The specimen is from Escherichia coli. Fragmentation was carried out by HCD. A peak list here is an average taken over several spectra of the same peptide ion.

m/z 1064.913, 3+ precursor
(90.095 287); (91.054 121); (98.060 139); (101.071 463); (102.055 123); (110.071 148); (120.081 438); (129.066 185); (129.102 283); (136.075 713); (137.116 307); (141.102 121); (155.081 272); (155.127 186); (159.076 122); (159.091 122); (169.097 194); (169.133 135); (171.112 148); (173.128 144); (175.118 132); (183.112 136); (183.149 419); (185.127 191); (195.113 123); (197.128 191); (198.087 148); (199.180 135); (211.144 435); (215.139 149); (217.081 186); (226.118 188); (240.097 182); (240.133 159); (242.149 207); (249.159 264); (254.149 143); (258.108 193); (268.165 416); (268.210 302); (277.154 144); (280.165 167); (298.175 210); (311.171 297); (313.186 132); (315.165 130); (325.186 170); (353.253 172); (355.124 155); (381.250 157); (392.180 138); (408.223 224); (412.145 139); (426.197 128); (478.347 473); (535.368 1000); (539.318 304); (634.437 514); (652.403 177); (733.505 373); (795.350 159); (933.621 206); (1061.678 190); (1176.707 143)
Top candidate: IYDTSSQPLSQILSQVQQDGASIVVGPLLK[Label:13C(6)15N(2)] [90%]
Modifications: a heavy SILAC label on K30; Elemental formula: C135[13C]6H234N34[15N]2O47; Calculated mass: 3191.7169 Da; Intensity explained: 49%; Protein match: Penicillin-binding protein activator LpoA (lpoA, P45464); Order not shown by the fragments: I1-Y2, T4-Q7, P8-Q18, G20-A21, S22-I23, P27-L28
Identified fragments:
155.127: y1+
268.210: y2+
478.347: y4+
535.368: y5+
634.437: y6+
733.505: y7+
933.621: y9+
1061.678: y11+
1176.707: y12+
277.154: b2+
392.180: b3+
795.350: b7+
137.116: y1-H2O+
249.159: a2+
254.149: internal VGP
268.165: internal GPL
280.165: internal PLS-H2O
298.175: internal PLS
315.165: internal SQV
381.250: internal GPLL
539.318: internal PLSQI
652.403: internal PLSQIL
101.071: imm. Q
136.075: imm. Y